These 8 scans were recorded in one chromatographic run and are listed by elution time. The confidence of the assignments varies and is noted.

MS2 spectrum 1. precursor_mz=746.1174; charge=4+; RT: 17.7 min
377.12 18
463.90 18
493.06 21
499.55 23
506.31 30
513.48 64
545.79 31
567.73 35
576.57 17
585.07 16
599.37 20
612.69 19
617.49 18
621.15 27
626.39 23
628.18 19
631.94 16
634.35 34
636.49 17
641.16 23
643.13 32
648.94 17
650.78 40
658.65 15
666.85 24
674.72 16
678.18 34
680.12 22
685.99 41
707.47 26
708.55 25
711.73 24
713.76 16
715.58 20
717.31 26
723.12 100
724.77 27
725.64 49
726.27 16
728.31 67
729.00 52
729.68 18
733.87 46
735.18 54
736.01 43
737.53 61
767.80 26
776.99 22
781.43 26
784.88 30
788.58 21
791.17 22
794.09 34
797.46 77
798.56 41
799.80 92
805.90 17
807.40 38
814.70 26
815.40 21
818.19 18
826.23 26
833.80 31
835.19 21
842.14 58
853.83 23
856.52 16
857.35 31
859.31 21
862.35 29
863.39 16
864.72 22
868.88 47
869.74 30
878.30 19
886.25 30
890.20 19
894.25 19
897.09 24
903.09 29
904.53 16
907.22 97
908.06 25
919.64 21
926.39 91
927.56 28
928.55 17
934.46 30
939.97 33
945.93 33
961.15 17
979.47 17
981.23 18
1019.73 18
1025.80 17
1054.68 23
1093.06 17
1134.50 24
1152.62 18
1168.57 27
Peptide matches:
1. TSHFKVILVSQN(+0.98)GGESQNQEYQETEK | 0.55
2. TSHFKVILVSQNGGESQNQEYQETEK isolated at M+1 | 0.20
3. TSHFKVILVSQ(+0.98)NGGESQNQEYQETEK | 0.10
Taxon: Mesomycoplasma hyopneumoniae
Neutral mass: 2980.440 Da
Matched peaks, taking the likeliest candidate:
* 799.80 = b15++
* 926.39 = y7
* 797.46 = y6
* 513.48 = b9++
* 798.56 = y6 M+1
* 634.35 = y5
* 945.93 = b25+++
* 886.25 = y23+++
* 506.31 = y4
* 927.56 = y7 M+1
* 1168.57 = y9
* 463.90 = b8++ or y7++
* 377.12 = y3
* 1093.06 = b20++

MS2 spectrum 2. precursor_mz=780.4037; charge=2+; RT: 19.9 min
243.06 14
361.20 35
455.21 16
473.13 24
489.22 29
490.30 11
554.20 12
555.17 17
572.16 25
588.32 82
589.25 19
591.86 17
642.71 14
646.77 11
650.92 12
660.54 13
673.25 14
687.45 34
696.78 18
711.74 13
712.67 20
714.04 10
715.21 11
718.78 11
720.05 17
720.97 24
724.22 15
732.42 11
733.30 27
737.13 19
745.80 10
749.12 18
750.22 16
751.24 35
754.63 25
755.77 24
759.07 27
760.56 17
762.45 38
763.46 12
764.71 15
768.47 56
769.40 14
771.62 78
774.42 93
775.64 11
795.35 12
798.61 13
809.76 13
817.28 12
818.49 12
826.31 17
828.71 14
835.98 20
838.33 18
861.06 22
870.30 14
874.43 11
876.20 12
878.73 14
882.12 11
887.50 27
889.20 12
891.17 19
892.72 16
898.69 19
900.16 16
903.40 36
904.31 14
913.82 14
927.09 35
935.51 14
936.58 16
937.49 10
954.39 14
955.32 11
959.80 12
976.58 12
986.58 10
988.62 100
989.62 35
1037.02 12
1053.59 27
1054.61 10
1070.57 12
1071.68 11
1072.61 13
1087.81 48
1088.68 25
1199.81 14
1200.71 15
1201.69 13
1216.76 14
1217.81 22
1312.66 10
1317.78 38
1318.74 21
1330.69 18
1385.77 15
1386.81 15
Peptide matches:
1. NQTEVTISVVQGER | 0.99
PTMs: none
Chemical formula: C64H110N20O25
Calculated monoisotopic mass: 1558.7951 Da
Mass error: -1.4 ppm
Taxon: Mesomycoplasma hyopneumoniae
Neutral mass: 1558.793 Da
Termini: one end was not made by the enzyme
Matched peaks:
* 988.62 = y9
* 774.42 = y7
* 588.32 = y5
* 771.62 = precursor-H2O++
* 768.47 = b7-H2O
* 1087.81 = y10
* 1317.78 = y12
* 989.62 = y9 M+1
* 361.20 = y3
* 687.45 = y6
* 489.22 = y4
* 887.50 = y8
* 1053.59 = b10-H2O
* 572.16 = b5
* 1088.68 = y10 M+1
* 473.13 = b4
* 1318.74 = y12 M+1
* 589.25 = y5 M+1
* 555.17 = b5-NH3
* 455.21 = b4-H2O
* 1386.81 = b13 M+1
* 1385.77 = b13
* 243.06 = b2
* 673.25 = b6
* 1216.76 = y11
* 554.20 = b5-H2O
* 490.30 = y4 M+1
* 1054.61 = b10-H2O M+1

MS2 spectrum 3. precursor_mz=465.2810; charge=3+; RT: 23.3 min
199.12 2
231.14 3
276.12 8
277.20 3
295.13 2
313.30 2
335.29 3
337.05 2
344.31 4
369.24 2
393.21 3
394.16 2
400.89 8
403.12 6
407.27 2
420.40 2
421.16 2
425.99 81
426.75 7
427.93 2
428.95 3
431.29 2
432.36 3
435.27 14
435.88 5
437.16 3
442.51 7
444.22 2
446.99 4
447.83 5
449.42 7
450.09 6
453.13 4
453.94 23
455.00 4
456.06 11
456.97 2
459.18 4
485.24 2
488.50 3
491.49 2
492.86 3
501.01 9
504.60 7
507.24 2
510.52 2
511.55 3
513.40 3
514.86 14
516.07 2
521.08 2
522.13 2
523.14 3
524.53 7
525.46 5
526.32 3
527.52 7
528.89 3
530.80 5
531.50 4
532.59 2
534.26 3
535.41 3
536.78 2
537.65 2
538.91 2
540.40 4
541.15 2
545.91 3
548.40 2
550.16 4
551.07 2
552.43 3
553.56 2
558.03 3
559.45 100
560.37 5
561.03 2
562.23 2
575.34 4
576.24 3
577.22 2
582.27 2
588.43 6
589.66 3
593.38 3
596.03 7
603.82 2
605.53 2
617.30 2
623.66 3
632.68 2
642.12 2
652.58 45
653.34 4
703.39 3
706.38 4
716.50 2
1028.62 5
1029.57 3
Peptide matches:
1. FKPSKVLKDFIA isolated at M+1 | 0.99
PTMs: none
Chemical formula: C68H109N15O16
Calculated monoisotopic mass: 1391.8177 Da
Taxon: Mesomycoplasma hyopneumoniae
Neutral mass: 1392.821 Da (M+1 peak)
Matched peaks:
* 559.45 = y10++
* 652.58 = b11++
* 435.27 = b11+++
* 456.06 = b8-H2O++
* 400.89 = b7++
* 276.12 = b2
* 588.43 = b5
* 706.38 = y6
* 593.38 = y5

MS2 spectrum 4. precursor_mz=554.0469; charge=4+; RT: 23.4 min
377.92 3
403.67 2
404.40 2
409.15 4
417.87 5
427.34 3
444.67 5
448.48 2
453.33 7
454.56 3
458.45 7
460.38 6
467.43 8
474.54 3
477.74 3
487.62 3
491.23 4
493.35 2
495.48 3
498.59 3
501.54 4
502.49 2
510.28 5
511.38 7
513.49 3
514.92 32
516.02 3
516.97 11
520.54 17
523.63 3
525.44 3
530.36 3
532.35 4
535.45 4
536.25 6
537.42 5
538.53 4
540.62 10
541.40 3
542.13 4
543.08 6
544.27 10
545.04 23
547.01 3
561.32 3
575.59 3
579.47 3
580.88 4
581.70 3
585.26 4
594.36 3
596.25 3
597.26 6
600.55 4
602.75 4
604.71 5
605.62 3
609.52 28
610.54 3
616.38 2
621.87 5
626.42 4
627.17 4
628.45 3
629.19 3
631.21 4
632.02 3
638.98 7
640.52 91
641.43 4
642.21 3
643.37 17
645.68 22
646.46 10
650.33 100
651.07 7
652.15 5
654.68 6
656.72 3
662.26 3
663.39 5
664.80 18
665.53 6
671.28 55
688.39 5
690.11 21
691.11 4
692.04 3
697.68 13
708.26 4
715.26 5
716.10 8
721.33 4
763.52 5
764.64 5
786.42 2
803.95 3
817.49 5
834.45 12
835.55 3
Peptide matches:
1. SN(+0.98)GYKGNIVSASSLAPDLYKK | 0.40
2. SNGYKGNIVSASSLAPDLYKK isolated at M+1 | 0.30
3. SNGYKGN(+0.98)IVSASSLAPDLYKK | 0.20
Taxon: Mesomycoplasma hyopneumoniae
Neutral mass: 2212.158 Da
Matched peaks, taking the likeliest candidate:
* 640.52 = y12++
* 671.28 = y19+++
* 834.45 = y7

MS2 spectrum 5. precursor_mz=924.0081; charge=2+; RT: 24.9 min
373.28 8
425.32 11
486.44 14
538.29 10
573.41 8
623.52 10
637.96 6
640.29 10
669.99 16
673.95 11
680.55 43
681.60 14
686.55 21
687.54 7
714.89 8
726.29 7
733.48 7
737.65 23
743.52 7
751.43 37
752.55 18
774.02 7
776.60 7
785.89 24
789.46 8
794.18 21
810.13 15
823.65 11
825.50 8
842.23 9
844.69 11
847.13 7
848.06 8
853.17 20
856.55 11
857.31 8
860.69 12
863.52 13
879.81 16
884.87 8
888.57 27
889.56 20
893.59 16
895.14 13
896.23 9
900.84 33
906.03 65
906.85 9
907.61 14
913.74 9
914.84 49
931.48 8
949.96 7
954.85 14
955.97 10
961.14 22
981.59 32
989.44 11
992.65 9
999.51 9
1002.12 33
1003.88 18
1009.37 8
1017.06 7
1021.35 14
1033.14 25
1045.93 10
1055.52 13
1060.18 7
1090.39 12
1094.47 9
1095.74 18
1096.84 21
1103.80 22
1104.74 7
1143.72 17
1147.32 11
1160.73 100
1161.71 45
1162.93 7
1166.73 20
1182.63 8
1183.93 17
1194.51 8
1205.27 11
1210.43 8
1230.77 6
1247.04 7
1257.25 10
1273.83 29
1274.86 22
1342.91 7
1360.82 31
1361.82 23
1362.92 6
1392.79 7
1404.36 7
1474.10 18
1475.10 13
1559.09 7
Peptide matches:
1. MKIISIGTNHAGTSFLR isolated at M+1 | 0.98
PTMs: none
Chemical formula: C81H136N24O23S
Calculated monoisotopic mass: 1844.9931 Da
Taxon: Mesomycoplasma hyopneumoniae
Neutral mass: 1846.002 Da (M+1 peak)
Matched peaks:
* 1160.73 = y11
* 914.84 = precursor-H2O++
* 1161.71 = y11 M+1
* 680.55 = y6
* 751.43 = y7
* 1360.82 = y13
* 1273.83 = y12
* 888.57 = y8
* 737.65 = y14++
* 1361.82 = y13 M+1
* 1103.80 = y10
* 1274.86 = y12 M+1
* 686.55 = b6
* 794.18 = y15++
* 1166.73 = b11
* 752.55 = y7 M+1
* 1095.74 = b10
* 681.60 = y6 M+1
* 486.44 = b4
* 844.69 = b8
* 623.52 = y5
* 373.28 = b3
* 573.41 = b5
* 1559.09 = b15
* 687.54 = b6 M+1
* 1342.91 = y13-H2O
* 1104.74 = y10 M+1
* 733.48 = y7-H2O
* 743.52 = b7

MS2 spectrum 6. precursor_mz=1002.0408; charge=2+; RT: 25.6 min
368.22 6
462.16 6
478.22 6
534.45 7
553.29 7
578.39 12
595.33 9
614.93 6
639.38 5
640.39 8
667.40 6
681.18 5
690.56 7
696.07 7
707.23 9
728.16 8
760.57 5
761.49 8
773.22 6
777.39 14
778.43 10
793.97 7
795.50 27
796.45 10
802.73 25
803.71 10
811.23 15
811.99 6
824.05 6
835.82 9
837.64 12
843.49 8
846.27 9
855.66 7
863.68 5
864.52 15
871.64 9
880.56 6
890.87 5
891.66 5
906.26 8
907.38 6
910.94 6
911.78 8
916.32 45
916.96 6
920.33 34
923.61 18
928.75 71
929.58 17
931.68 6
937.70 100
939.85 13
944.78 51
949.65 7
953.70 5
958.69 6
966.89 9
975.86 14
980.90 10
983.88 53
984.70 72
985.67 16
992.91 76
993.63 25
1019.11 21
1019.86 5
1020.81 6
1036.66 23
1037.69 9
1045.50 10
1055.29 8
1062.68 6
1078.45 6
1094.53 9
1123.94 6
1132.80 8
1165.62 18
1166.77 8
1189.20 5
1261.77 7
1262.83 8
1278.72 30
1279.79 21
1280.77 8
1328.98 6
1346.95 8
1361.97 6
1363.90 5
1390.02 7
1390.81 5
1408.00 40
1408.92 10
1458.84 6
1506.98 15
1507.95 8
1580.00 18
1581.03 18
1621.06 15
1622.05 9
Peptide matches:
1. NGPINVELELKRSEFEK isolated at M+1 | 0.98
PTMs: none
Chemical formula: C88H144N24O29
Calculated monoisotopic mass: 2001.0531 Da
Taxon: Mesomycoplasma hyopneumoniae
Neutral mass: 2002.067 Da (M+1 peak)
Matched peaks:
* 992.91 = precursor-H2O++
* 928.75 = b16++
* 944.78 = y16++
* 916.32 = y15++
* 1408.00 = y11
* 1278.72 = y10
* 795.50 = y6
* 1036.66 = y8
* 1279.79 = y10 M+1
* 1165.62 = y9
* 1581.03 = b14 M+1
* 923.61 = y7
* 1580.00 = b14
* 1621.06 = y13
* 1506.98 = y12
* 811.23 = y13++
* 777.39 = y6-H2O
* 578.39 = b6-NH3
* 837.64 = b8
* 1408.92 = y11 M+1
* 796.45 = y6 M+1
* 1622.05 = y13 M+1
* 1037.69 = y8 M+1
* 595.33 = b6
* 1346.95 = b12-NH3
* 1166.77 = y9 M+1
* 1507.95 = y12 M+1
* 949.65 = b9-NH3
* 534.45 = y4-H2O
* 1261.77 = y10-NH3
* 478.22 = b5-H2O
* 1062.68 = b10-NH3
* 1363.90 = b12
* 639.38 = y5

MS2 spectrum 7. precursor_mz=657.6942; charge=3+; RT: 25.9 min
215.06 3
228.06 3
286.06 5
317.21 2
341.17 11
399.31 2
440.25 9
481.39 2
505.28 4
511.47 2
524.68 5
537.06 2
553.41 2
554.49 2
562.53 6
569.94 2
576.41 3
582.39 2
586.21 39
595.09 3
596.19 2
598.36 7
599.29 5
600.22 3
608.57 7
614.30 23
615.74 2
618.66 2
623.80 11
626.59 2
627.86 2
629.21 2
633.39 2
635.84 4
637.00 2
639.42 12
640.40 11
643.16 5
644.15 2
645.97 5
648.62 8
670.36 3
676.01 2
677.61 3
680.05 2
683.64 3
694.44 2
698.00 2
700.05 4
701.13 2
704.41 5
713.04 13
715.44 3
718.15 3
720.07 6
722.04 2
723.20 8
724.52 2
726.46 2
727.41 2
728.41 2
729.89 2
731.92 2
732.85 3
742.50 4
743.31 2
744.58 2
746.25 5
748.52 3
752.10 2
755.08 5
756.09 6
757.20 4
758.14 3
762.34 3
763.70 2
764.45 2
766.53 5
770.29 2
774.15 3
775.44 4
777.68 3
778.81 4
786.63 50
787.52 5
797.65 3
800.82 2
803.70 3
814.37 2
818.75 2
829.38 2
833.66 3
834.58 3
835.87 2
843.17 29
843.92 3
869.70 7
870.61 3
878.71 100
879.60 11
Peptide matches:
1. TLAIFNDKSFAEKGSLTK isolated at M+1 | 0.95
PTMs: none
Chemical formula: C89H144N22O28
Calculated monoisotopic mass: 1969.0520 Da
Taxon: Mesomycoplasma hyopneumoniae
Neutral mass: 1970.061 Da (M+1 peak)
Matched peaks:
* 878.71 = y16++
* 786.63 = y14++
* 586.21 = y16+++
* 843.17 = y15++
* 713.04 = y13++
* 623.80 = y17+++
* 505.28 = y5
* 775.44 = b7
* 215.06 = b2
* 633.39 = y6

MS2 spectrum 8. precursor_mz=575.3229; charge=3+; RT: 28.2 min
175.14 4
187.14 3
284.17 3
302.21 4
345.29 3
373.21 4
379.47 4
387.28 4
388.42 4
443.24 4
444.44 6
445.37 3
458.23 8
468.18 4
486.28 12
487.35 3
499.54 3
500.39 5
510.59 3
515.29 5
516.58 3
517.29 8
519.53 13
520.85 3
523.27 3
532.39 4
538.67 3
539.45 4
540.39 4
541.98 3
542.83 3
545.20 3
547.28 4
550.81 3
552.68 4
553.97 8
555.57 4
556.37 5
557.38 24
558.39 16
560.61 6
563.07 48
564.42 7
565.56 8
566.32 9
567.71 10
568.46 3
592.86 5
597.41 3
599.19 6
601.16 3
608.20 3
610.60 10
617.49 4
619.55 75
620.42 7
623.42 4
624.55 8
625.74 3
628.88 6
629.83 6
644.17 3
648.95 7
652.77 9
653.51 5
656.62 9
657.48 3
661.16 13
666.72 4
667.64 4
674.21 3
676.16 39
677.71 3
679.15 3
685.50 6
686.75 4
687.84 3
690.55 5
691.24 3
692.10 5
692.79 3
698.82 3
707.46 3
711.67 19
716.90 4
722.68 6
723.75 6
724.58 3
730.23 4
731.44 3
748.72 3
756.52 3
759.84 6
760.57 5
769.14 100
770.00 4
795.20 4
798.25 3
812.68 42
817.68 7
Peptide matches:
1. VSDALLSFDFGPKKAK isolated at M+1 | 0.99
PTMs: none
Chemical formula: C80H127N19O23
Calculated monoisotopic mass: 1721.9352 Da
Taxon: Mesomycoplasma hyopneumoniae
Neutral mass: 1722.947 Da (M+1 peak)
Matched peaks:
* 769.14 = y14++
* 619.55 = y11++
* 563.07 = y10++
* 812.68 = y15++
* 676.16 = y12++
* 711.67 = y13++
* 519.53 = y9++
* 486.28 = b5
* 567.71 = b11-H2O++
* 553.97 = y10-H2O++
* 458.23 = a5
* 373.21 = b4
* 302.21 = b3
* 487.35 = b5 M+1
* 187.14 = b2

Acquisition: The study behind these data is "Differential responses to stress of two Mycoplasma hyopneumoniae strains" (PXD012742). The study covers Mesomycoplasma hyopneumoniae J and Mesomycoplasma hyopneumoniae 7448. Conditions of this sample: strain: 7448; treatment: control (no stress). Peptides were produced with trypsin as the protease. MS instrument: LTQ Orbitrap Elite | fragmentation: CID. MS2 resolution: low (0.5 m/z tolerance).